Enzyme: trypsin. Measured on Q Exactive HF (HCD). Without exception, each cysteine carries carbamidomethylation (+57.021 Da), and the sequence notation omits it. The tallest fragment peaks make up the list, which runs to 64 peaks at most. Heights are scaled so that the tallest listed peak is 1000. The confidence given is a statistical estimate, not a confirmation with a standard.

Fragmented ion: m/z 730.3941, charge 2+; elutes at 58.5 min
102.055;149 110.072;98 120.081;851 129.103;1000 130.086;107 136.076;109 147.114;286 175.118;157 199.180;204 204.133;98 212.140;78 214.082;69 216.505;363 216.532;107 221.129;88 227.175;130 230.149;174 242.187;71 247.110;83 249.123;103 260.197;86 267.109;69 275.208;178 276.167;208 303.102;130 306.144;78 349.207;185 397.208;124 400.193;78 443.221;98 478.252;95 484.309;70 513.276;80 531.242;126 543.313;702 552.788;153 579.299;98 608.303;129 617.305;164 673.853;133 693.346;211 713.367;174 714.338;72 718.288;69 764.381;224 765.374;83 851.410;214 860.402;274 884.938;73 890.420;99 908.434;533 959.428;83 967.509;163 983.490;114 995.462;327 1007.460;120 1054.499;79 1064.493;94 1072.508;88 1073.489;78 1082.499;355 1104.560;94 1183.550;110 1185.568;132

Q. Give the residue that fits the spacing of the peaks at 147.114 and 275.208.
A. The step is 128.094; lysine (K) has residue mass 128.095 and matches it.

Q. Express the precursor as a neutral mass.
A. 1458.774 Da, the result of (m/z minus 1.00728) times 2.

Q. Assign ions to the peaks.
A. 102.055 = imm. E; 110.072 = imm. H; 129.103 = y1-H2O; 130.086 = y1-NH3; 136.076 = imm. Y; 147.114 = y1; 199.180 = a2; 227.175 = b2; 275.208 = y2; 552.788 = y9++; 608.303 = b5; 617.305 = y10++; 673.853 = y11++; 967.509 = y8; 1054.499 = b9-H2O; 1072.508 = b9; 1104.560 = y9; 1185.568 = b10

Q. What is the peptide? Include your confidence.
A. ILEHDDVSYLKK - 99%
Probable second peptide in the scan: TKSENGLEFTSSGSANTETTK, charge 3, m/z 730.34; its peaks: 230.149 = b2; 349.207 = y3; 478.252 = y4; 579.299 = y5; 764.381 = y7; 851.410 = y8; 908.434 = y9; 995.462 = y10; 1082.499 = y11; 1183.550 = y12